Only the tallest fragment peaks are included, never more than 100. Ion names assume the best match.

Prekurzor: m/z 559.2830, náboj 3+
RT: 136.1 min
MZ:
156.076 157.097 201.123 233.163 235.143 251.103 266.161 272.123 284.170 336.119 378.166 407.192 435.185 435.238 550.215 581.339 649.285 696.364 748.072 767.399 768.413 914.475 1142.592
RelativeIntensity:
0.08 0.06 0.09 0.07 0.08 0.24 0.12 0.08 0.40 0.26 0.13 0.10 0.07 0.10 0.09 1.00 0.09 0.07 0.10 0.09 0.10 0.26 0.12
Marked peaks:
284.17  y2
581.34  y5
696.36  y6
767.40  y7
914.48  y8
1142.59  y10
157.10  b2
272.12  b3
435.19  b4
649.29  b6
266.16  y2-18
407.19  a4
201.12  int(SI)
336.12  int(GDY)
378.17  int(DYV)
Peptide call: VGDYVDIFAN[Deamidated]PSIHK
Reliability: near certain
Mods: deamidation on N10 | Calculated mass: 1674.8253 Da | Precursor error: +1.1 ppm | Neutral mass: 1674.827 Da

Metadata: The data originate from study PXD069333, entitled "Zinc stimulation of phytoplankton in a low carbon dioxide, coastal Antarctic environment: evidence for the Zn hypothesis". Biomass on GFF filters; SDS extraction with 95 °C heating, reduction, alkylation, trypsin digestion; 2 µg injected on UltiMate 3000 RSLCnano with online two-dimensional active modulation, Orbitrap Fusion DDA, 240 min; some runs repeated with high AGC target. Sample details: organism: marine phytoplankton community (marine metagenome); material: seawater particulate biomass on GFF filter; setting: coastal Antarctic surface ocean, shipboard incubation; treatment: unamended control. Digestion of the proteins employed trypsin. Spectrometer: Orbitrap Fusion.